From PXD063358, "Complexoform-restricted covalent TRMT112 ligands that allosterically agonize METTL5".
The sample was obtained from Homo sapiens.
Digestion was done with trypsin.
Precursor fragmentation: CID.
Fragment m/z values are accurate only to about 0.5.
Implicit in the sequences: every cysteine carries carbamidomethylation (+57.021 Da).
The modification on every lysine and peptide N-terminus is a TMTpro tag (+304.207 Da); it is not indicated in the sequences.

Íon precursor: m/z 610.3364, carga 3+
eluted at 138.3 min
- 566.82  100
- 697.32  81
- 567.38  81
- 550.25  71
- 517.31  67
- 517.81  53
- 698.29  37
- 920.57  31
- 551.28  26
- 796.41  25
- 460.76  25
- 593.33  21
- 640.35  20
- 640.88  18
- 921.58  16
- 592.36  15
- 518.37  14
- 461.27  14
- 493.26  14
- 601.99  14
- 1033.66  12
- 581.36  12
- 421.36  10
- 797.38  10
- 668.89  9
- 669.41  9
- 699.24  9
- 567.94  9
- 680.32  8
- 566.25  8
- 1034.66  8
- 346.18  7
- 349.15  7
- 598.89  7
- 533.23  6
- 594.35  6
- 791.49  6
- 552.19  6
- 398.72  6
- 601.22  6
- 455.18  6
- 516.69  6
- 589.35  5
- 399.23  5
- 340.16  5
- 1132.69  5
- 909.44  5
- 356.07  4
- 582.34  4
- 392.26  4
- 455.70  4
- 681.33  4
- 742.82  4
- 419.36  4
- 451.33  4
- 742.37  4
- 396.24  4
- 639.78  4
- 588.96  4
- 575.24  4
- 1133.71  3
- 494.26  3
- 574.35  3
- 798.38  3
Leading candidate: LYPLEIVFGM(+15.99)NGR - high
Modifications: oxidation on M10 | Share of listed intensity explained: 63% | Protein match: Exosome complex component RRP40 (EXOSC3, Q9NQT5) | Location: 224-236 | Protein's organism: Homo sapiens | Order taken from the database: L1-Y2, P3-L4, N11-R13
Peak labels: y3 (346.18); y6²⁺ (349.15); y7²⁺ (398.72); y8²⁺ (455.18); b5²⁺ (460.76); y4 (493.26); y4 iso1 (494.26); b6²⁺ (517.31); y5-NH3 (533.23); y5 (550.25); y5 iso1 (551.28); b7²⁺ (566.82); b2 (581.36); b2 iso1 (582.34); b8²⁺ (640.35); b9²⁺ (668.89); y6-NH3 (680.32); y6-NH3 iso1 (681.33); y6 (697.32); y6 iso1 (698.29); b4 (791.49); y7 (796.41); y7 iso1 (797.38); y8 (909.44); b5 (920.57); b5 iso1 (921.58); b6 (1033.66); b6 iso1 (1034.66); b7 (1132.69); b7 iso1 (1133.71)